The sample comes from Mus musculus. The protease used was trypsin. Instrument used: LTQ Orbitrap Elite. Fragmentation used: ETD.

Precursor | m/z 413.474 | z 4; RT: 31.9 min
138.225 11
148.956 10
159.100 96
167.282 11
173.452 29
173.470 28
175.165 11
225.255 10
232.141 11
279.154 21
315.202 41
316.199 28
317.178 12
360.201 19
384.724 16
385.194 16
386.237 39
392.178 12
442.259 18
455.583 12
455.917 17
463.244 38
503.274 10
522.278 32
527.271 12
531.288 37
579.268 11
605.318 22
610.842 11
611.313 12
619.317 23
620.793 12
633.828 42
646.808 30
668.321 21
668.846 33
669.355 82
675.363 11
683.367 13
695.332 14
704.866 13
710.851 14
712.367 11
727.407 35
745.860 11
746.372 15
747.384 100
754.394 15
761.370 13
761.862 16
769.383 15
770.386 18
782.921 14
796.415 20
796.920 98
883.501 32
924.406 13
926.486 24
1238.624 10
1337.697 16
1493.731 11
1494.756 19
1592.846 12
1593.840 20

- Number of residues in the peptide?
  The peptide is 16 residues long.

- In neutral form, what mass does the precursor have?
  Subtract 1.00728 from the m/z and multiply the result by 4: 1649.867 Da.

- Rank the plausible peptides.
  AGVASPVQRDPNGARR
ID confidence: 99%
Other candidates: n/a

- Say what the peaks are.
  159.100 = z1, 315.202 = z2, 386.237 = z3, 279.154 = z5++, 769.383 = z7, 385.194 = z7++, 463.244 = z8++, 527.271 = z9++, 668.846 = z12++, 316.199 = c4, 727.407 = c8, 883.501 = c9, 442.259 = c9++, 605.318 = c12++, 633.828 = c13++, 1337.697 = c14, 669.355 = c14++, 770.386 = z7+H, 926.486 = z8+H

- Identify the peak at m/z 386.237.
  The signal at m/z 386.237 is annotated z3: the last 3 residues (ARR), charge 1+.

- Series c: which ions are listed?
  c4, c8, c9, c12, c13 and c14.

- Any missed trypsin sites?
  The missed-cleavage count is 2, with no cut after R9 and R15.

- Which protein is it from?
  Kinesin-like protein KIFC2 (Kifc2, O08672), residues 639 to 654.